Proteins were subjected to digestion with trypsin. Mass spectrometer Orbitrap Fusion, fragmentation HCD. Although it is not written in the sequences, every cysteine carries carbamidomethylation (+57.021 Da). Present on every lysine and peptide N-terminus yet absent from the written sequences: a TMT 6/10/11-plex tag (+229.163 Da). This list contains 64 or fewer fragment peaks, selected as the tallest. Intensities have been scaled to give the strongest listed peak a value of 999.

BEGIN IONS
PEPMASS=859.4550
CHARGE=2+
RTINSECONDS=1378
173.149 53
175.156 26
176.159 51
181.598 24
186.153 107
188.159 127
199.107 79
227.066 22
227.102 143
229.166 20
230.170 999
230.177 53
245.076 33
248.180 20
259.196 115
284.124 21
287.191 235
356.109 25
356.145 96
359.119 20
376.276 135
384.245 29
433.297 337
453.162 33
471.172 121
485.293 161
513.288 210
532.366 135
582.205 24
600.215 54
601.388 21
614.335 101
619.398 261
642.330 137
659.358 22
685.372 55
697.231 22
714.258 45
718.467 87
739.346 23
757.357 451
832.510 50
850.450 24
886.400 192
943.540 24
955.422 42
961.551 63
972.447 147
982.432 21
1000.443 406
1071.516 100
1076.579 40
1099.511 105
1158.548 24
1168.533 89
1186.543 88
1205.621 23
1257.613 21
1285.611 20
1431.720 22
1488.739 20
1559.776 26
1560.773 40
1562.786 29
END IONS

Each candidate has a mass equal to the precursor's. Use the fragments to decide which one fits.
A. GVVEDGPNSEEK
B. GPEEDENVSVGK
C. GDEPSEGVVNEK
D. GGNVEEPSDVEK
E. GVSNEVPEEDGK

GPEEDENVSVGK, choice B. A count of matched b and y ions gives 3 for A, 20 for B, 3 for C, 3 for D and 5 for E.

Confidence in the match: 0.99
Peaks accounted for:
- y1, 376.276
- y2, 433.297
- y3, 532.366
- y4, 619.398
- y5, 718.467
- y6, 832.510
- y7, 961.551
- y8, 1076.579
- y9, 1205.621
- y11, 1431.720
- b1, 287.191
- b2, 384.245
- b3, 513.288
- b4, 642.330
- b5, 757.357
- b6, 886.400
- b7, 1000.443
- b8, 1099.511
- b9, 1186.543
- b10, 1285.611
- y4-H2O, 601.388
- y7-H2O, 943.540
- b5-H2O, 739.346
- b7-H2O, 982.432
- b9-H2O, 1168.533
- a1, 259.196
- a3, 485.293
- a4, 614.335
- a7, 972.447
- a8, 1071.516
- a9, 1158.548
- a10, 1257.613
- prec-H2O²⁺, 850.450
- int(PE-CO), 199.107
- int(ED-H2O), 227.066
- int(PE), 227.102
- int(ED), 245.076
- int(PEE), 356.145
- int(DEN), 359.119
- int(PEED), 471.172
- int(PEEDE), 600.215
- int(PEEDEN), 714.258
- tag ion, 230.170